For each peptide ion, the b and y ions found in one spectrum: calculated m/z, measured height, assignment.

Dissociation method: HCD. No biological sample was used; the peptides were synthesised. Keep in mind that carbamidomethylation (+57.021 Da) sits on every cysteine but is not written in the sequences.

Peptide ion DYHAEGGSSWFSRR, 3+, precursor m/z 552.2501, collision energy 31
175.119 79 y1
279.098 6 b2
283.164 9 y4++
376.204 9 y5++
416.156 192 b3
418.252 11 y3
419.720 12 y6++
487.194 38 b4
491.746 16 y8++
520.257 226 y9++
565.320 15 y4
584.778 354 y10++
616.236 15 b5
620.297 999 y11++
688.826 256 y12++
740.816 6 b13++
904.343 6 b9

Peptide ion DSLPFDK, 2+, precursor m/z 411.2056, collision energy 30
147.113 305 y1
203.066 161 b2
253.634 103 y4++
262.140 279 y2
310.176 227 y5++
409.208 249 y3
506.261 999 y4
619.345 170 y5
706.377 49 y6

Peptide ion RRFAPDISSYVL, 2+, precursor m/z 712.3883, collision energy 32
132.102 20 y1
231.170 100 y2
313.210 27 b2
372.201 999 b6++
394.234 11 y3
428.743 68 b7++
460.278 21 b3
472.259 84 b8++
515.775 346 b9++
531.315 44 b4
568.298 16 y5
597.307 702 b10++
646.841 498 b11++
681.382 60 y6
743.395 271 b6
856.479 15 b7
893.461 10 y8
943.511 12 b8
964.499 14 y9
1030.543 22 b9
1193.606 63 b10